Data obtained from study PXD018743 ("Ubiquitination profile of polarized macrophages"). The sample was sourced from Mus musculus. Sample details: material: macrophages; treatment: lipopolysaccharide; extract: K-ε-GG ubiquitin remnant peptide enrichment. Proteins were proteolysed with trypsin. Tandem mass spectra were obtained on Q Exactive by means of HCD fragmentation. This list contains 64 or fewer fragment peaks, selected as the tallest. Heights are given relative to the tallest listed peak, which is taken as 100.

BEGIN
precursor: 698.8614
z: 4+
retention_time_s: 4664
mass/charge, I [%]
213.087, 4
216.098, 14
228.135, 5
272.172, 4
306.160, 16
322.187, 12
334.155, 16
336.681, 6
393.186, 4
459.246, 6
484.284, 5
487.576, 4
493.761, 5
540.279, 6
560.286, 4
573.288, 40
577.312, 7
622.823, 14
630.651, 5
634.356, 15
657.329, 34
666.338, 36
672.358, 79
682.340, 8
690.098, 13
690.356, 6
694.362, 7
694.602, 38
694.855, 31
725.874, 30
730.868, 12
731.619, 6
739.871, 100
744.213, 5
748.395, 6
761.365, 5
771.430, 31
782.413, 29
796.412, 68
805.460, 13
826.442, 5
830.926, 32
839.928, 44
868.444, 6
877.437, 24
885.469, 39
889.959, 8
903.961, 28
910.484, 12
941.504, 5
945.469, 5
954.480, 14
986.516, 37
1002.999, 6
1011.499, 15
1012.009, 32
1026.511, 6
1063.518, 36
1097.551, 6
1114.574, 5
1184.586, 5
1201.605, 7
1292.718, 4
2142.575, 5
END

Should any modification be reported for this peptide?
No, nothing to report.

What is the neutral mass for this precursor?
(m/z − 1.00728) × 4 = 2791.416 Da.

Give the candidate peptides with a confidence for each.
ESDRRPGSFVLSFLSQTNVVNHFR
Probability: 99%

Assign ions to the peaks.
y2: 322.187
y3: 459.246
y4: 573.288
y5: 672.358
y5^2+: 336.681
y6: 771.430
y7: 885.469
y8: 986.516
y8^2+: 493.761
y9: 1114.574
y10: 1201.605
b11^2+: 622.823
b12^2+: 666.338
b13^2+: 739.871
b14^2+: 796.412
b15^2+: 839.928
b15^3+: 560.286
b16^2+: 903.961
b17^2+: 954.480
b18^2+: 1011.499
y7-17: 868.444
y9-17: 1097.551
y10-17: 1184.586
b12-18^2+: 657.329
b13-18^2+: 730.868
b15-18^2+: 830.926
b17-18^2+: 945.469
b18-17^2+: 1002.999
prec-18^4+: 694.362
prec-17^4+: 694.602
SQ internal: 216.098
prec-17^4+ 13C: 694.855
b18^2+ 13C: 1012.009

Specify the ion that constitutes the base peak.
You are looking at b13^2+ at m/z 739.871, which corresponds to the first 13 residues (ESDRRPGSFVLSF), charge 2+.

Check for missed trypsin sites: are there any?
Cleavage was missed after R4, for a total of 1.